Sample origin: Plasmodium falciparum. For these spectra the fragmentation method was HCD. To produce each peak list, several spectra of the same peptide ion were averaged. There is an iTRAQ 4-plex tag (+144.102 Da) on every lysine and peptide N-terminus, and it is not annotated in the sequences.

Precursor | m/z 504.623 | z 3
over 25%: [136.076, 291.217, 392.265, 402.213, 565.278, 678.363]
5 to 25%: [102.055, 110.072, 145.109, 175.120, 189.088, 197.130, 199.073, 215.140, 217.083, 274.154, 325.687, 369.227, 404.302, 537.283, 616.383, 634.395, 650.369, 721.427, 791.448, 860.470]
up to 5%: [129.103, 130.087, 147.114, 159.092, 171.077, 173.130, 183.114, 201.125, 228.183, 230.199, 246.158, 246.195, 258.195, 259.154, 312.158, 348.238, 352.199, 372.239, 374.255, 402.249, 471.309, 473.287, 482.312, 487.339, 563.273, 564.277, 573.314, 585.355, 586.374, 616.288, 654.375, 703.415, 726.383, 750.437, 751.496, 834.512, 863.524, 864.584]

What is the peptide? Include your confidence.
* EQYILSEITK (prob. 0.99)

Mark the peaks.
291.217: y1 +K, 392.265: y2 +T, 634.395: y4 +EI, 721.427: y5 +S, 834.512: y6 +L, 274.154: b1 +E, 402.213: b2 +Q, 565.278: b3 +Y, 678.363: b4 +I, 791.448: b5 +L, 374.255: y2-H2O, 487.339: y3-H2O, 616.383: y4-H2O, 703.415: y5-H2O, 860.470: b6-H2O, 246.158: a1, 537.283: a3, 650.369: a4, 173.130: int LS-CO, 183.114: int LS-H2O, 189.088: int SE-CO, 197.130: int IT-H2O, 199.073: int SE-H2O, 201.125: int LS, 215.140: int IT, 217.083: int SE, 102.055: imm E, 136.076: imm Y, 145.109: intact tag

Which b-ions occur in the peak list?
b1, b2, b3, b4 and b5.

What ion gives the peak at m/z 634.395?
The ion observed at m/z 634.395 is y4. It represents the last 4 residues (EITK), charge 1+.

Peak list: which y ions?
y1, y2, y4, y5 and y6.